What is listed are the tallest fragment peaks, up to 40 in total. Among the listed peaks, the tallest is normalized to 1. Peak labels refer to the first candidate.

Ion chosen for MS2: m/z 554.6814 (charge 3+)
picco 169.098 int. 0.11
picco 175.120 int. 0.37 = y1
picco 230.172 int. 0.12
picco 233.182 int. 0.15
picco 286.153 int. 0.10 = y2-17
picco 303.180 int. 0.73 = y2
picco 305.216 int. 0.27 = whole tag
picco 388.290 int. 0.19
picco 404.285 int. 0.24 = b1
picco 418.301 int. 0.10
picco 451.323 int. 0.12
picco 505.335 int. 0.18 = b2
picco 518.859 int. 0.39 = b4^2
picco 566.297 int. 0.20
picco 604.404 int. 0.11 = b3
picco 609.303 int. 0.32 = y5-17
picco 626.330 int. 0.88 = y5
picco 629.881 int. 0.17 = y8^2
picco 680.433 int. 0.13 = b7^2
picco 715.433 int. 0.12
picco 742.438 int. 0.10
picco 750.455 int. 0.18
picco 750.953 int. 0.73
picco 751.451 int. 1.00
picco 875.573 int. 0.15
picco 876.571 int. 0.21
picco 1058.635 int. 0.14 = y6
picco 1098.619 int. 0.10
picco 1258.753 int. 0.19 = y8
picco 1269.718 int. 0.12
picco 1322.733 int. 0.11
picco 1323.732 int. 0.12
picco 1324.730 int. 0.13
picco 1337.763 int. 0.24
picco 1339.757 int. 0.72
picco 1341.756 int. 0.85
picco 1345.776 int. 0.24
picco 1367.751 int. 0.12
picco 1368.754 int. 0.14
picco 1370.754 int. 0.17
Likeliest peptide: [TMTpro]-VTVK[TMTpro]PPEQR (confidence 0.99)
Modified residues: a TMTpro tag on the N-terminus and a TMTpro tag on K4; Monoisotopic mass: 1661.0121 Da; Bond coverage: 6 of 8; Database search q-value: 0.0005; Protein: Pleckstrin homology domain-containing family A member 7 (Plekha7, Q3UIL6); Species: Mus musculus; Stretches of unproven order: P5-E7

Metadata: The sample was taken from Mus musculus. Experimental condition: run type: fraction series; material: hippocampus; fraction: 9. Protease: trypsin. Run on Orbitrap Exploris 480, fragmented with HCD.